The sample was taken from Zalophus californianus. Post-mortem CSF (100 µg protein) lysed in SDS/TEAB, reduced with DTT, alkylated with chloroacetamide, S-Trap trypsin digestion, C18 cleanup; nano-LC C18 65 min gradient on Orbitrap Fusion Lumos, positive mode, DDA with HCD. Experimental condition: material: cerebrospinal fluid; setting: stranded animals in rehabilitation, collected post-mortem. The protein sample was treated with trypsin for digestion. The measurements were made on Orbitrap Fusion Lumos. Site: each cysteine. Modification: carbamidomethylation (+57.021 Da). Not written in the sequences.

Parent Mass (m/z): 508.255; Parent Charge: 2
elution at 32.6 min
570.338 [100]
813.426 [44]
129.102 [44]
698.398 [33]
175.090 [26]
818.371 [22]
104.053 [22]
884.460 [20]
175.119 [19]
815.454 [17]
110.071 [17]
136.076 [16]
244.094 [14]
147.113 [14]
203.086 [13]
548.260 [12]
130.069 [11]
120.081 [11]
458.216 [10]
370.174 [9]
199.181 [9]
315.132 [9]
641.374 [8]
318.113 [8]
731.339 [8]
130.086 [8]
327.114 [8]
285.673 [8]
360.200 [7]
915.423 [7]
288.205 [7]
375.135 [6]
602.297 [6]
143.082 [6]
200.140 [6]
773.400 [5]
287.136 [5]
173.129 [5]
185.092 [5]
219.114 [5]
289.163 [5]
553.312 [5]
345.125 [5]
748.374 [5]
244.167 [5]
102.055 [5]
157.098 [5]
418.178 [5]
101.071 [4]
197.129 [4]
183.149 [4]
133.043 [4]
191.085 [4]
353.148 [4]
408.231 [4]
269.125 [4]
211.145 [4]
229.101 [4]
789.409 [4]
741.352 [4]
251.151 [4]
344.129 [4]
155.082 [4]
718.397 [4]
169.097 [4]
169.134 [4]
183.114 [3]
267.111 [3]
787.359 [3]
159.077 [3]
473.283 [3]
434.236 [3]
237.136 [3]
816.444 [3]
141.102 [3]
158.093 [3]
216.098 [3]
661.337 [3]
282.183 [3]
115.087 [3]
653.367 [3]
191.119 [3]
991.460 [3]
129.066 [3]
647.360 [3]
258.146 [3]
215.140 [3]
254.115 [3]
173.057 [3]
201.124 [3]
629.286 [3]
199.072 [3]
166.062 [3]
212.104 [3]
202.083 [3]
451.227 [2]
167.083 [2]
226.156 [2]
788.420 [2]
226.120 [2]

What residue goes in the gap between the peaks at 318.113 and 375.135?
The gap equals 57.022 and corresponds to glycine (G), which has a residue mass of 57.021.

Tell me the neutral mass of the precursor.
1014.495 Da, found by subtracting 1.00728 from the m/z and multiplying the difference by 2.

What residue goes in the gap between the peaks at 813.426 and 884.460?
The match is alanine (A): gap 71.034, residue mass 71.037.

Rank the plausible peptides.
MADGAPLAGGR
Posterior probability: 99%
Not ruled out: n/a

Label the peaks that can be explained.
y1 175.119, y3 289.163, y4 360.200, y5 473.283, y6 570.338, y6^2 285.673, y7 641.374, y8 698.398, y9 813.426, y10 884.460, b2 203.086, b3 318.113, b4 375.135, y1-NH3 158.093, y6-NH3 553.312, a2 175.090, internal GA-CO 101.071, internal GA 129.066, internal AP-CO 141.102, internal AP 169.097, internal DG 173.057, internal PL-CO 183.149, internal PL 211.145, internal GAP 226.120, internal ADG 244.094, internal APL 282.183, internal ADGA 315.132, Imm-M 104.053